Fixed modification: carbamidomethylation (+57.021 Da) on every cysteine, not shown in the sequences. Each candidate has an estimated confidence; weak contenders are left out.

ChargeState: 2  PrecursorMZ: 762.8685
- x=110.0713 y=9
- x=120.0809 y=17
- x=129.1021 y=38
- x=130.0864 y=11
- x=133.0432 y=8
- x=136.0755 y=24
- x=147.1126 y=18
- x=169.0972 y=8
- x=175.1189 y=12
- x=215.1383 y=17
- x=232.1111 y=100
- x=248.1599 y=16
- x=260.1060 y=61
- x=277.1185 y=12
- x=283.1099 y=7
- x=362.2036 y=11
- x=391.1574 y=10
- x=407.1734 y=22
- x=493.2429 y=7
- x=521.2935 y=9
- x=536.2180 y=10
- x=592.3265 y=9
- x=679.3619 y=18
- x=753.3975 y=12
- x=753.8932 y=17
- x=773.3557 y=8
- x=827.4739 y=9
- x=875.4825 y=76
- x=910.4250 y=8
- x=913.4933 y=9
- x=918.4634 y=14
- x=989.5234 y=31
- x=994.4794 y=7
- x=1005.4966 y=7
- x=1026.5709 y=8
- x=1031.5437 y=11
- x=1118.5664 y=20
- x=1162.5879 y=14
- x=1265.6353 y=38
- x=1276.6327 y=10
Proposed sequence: CVFENPVSATTATK, probability 99%
Monoisotopic mass: 1523.7290 Da | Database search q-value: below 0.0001 | Source protein: MSP domain-containing protein (100114006, A0A7M7G1Q1) | Protein positions: 126-139 | Species: Nasonia vitripennis | Measured neutral mass: 1523.722 Da
Ion assignments:
m/z 120.08: imm(F)
m/z 129.10: y1-H2O
m/z 130.09: y1-NH3
m/z 133.04: a1
m/z 147.11: y1
m/z 232.11: a2
m/z 248.16: y2
m/z 260.11: b2
m/z 277.12: FE internal
m/z 391.16: FEN internal
m/z 407.17: b3
m/z 521.29: y5
m/z 536.22: b4
m/z 592.33: y6
m/z 679.36: y7
m/z 875.48: y9
m/z 989.52: y10
m/z 1118.57: y11
m/z 1265.64: y12

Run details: Sample organism: Nasonia vitripennis. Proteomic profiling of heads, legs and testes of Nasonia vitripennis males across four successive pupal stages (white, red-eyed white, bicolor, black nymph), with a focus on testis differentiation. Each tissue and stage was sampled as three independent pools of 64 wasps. The enzyme used for digestion was trypsin. Instrument | Q Exactive HF.